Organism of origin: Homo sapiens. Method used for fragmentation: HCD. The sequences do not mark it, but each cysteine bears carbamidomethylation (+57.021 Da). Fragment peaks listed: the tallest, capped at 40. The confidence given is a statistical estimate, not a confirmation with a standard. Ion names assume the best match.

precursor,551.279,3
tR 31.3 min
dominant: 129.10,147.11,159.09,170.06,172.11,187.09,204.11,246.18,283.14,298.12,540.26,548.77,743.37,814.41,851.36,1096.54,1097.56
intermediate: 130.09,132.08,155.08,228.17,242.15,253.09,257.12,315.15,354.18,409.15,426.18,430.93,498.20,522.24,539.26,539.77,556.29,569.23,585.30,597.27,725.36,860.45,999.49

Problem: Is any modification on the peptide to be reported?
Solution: Negative.

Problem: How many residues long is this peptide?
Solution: 16 residues long.

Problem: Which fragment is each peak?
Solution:
| m/z | ion |
|---|---|
| 129.10 | y1-H2O |
| 130.09 | y1-NH3 |
| 147.11 | y1 |
| 155.08 | internal PG |
| 159.09 | imm. W |
| 228.17 | y2-H2O |
| 242.15 | internal GAL |
| 246.18 | y2 |
| 253.09 | internal HD |
| 257.12 | internal QGA |
| 283.14 | internal PGQ |
| 298.12 | b2-NH3 |
| 315.15 | b2 |
| 354.18 | internal PGQA |
| 539.26 | b5-NH3 |
| 539.77 | y11-H2O²⁺ |
| 540.26 | y11-NH3²⁺ |
| 548.77 | y11²⁺ |
| 556.29 | b5 |
| 585.30 | y5 |
| 725.36 | y7-H2O |
| 743.37 | y7 |
| 814.41 | y8 |
| 999.49 | y10 |
| 1096.54 | y11 |

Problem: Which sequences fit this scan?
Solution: WQGALPGQAGTSHDVK, 99%

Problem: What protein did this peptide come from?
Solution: Transcriptional enhancer factor TEF-3 (TEAD4, Q15561), residues 163 to 178.